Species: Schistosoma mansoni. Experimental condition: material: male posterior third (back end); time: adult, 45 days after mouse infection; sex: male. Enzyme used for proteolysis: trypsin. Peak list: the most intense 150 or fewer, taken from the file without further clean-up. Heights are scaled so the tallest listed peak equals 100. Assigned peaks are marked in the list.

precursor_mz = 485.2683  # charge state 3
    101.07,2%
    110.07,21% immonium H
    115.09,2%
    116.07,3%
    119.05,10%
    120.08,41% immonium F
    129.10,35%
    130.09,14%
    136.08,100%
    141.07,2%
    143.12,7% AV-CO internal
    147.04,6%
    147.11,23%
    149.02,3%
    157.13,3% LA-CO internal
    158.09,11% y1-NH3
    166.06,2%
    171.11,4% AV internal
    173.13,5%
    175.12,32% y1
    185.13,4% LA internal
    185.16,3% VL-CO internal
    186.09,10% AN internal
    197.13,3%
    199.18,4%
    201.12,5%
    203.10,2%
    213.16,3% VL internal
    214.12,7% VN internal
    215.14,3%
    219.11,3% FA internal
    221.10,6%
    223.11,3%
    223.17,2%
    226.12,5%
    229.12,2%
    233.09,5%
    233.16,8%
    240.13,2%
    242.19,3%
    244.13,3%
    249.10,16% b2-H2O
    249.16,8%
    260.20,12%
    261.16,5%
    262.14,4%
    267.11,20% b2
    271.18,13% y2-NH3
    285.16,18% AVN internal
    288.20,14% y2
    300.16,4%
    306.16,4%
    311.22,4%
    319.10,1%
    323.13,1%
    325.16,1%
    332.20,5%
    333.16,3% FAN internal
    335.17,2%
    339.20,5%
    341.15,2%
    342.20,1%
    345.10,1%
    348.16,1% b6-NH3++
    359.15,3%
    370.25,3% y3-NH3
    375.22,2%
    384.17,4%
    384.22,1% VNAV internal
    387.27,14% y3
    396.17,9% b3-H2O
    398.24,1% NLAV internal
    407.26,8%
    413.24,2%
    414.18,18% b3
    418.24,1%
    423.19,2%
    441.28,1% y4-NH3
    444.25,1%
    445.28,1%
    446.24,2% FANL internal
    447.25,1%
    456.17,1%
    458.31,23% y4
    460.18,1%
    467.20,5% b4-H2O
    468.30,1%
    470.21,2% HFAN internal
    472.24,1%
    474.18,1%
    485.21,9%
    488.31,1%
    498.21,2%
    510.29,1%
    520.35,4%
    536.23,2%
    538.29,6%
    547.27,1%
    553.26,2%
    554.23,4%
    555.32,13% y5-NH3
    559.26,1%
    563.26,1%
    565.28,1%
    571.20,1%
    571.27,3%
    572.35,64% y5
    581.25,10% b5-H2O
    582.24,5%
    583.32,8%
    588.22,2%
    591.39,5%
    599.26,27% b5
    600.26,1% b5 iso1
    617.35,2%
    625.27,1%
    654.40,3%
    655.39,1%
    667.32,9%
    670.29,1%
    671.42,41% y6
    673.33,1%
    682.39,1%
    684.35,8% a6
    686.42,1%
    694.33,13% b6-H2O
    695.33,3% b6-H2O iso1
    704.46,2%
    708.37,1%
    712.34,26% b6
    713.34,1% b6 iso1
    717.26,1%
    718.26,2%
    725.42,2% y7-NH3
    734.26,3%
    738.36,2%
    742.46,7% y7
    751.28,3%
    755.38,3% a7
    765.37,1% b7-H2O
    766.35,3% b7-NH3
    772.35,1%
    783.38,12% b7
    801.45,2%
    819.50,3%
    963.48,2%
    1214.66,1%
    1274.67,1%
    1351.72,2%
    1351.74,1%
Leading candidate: EHFANLAVNAVLR, probability 0.99
Mods: none
Molecular formula: C65H104N20O18
Precursor error: -0.5 ppm
Share of listed intensity explained: 54%
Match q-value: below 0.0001
Stretches of unproven order: E1-H2, A4-N5